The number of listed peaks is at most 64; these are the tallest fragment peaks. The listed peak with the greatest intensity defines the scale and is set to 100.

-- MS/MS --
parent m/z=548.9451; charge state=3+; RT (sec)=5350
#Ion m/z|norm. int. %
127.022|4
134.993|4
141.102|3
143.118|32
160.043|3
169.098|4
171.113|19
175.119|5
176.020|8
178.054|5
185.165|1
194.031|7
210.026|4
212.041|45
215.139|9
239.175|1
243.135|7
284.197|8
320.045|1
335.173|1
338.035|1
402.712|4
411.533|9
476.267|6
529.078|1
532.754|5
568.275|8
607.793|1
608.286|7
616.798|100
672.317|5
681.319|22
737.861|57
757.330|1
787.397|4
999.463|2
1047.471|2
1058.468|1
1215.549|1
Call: AVLEPAMEGRDMIGR
Conf.: 0.99
Chemical formula: C68H117N21O22S2
Error: +0.7 ppm
Share of listed intensity explained: 75%
Bonds covered: 9 of 14
Precursor neutral mass: 1643.813 Da
Stretches of unproven order: M7-E8, G9-D11, M12-G14
Annotation: 141.102 is int PA-CO; 143.118 is a(2); 169.098 is int PA; 171.113 is b(2); 175.119 is y(1); 215.139 is int LE-CO; 243.135 is int LE; 284.197 is b(3); 402.712 is y(7)++; 476.267 is y(4); 532.754 is y(9)++; 568.275 is y(10)++; 607.793 is y(11)-H2O++; 608.286 is y(11)-NH3++; 616.798 is y(11)++; 672.317 is y(12)-H2O++; 681.319 is y(12)++; 737.861 is y(13)++; 787.397 is y(14)++; 1047.471 is y(9)-NH3

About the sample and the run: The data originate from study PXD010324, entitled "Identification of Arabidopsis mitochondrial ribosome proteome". Biological source: Arabidopsis thaliana. The study defines the protein composition of the Arabidopsis mitochondrial ribosome. Mitoribosomes were immunopurified from flower mitochondria of an rPPR1-HA line under different KCl concentrations, in triplicate. Monosomes from wild-type cell-culture mitochondria were also separated on sucrose gradients. Sample conditions: material: purified mitochondria from flowers; dose: 100 mM KCl. Cleavage enzyme: trypsin. Mass spectrometer used: Q Exactive.